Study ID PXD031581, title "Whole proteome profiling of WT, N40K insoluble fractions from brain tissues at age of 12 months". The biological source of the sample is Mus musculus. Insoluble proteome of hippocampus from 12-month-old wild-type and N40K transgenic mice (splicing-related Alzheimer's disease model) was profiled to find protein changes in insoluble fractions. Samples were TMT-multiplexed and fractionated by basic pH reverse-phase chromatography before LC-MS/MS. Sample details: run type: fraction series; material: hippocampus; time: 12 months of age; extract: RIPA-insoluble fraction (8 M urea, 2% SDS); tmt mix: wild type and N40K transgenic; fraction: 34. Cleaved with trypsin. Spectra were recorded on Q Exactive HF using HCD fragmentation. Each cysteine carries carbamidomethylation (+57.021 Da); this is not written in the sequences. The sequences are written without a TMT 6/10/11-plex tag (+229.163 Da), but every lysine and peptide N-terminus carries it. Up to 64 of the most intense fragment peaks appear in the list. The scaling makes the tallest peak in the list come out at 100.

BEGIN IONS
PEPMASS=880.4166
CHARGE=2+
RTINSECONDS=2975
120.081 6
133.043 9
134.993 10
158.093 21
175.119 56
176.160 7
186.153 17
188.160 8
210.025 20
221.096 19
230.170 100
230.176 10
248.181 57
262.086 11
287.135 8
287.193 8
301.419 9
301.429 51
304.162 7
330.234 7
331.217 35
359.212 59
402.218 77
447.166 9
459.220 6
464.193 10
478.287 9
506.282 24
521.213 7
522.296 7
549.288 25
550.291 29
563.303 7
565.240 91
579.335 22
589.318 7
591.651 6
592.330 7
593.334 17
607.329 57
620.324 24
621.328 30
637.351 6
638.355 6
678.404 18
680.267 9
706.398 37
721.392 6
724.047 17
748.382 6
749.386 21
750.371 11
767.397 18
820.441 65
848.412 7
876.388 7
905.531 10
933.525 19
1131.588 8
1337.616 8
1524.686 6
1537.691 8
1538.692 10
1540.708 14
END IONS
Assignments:
| m/z | ion |
|---|---|
| 175.119 | y1 +R |
| 304.162 | y2 +E |
| 464.193 | y3 +C |
| 565.240 | y4 +T |
| 680.267 | y5 +D |
| 359.212 | b1 +E |
| 506.282 | b2 +F |
| 607.329 | b3 +T |
| 706.398 | b4 +V |
| 820.441 | b5 +N |
| 933.525 | b6 +I |
| 158.093 | y1-NH3 |
| 287.135 | y2-NH3 |
| 447.166 | y3-NH3 |
| 876.388 | y7-CH4SO |
| 1337.616 | y11-CH4SO |
| 589.318 | b3-H2O |
| 1131.588 | b8-CH4SO |
| 331.217 | a1 |
| 478.287 | a2 |
| 579.335 | a3 |
| 678.404 | a4 |
| 905.531 | a6 |
| 848.412 | parent-CH4SO^2 |
| 262.086 | int(TC) |
| 120.081 | imm. F |
| 133.043 | imm. C(cam) |
| 230.170 | intact tag |
Interpretation: EFTVNIM(+15.99)DTCER
Match probability: 0.99
Molecular formula: C70[13C]4H119N18[15N]O26S2 | Monoisotopic mass: 1758.8120 Da | Precursor mass error: +3.8 ppm | Share of listed intensity explained: 55% | Bonds covered: 11 of 11 | Species: Mus musculus | Precursor neutral mass: 1758.819 Da | Stretches of unproven order: none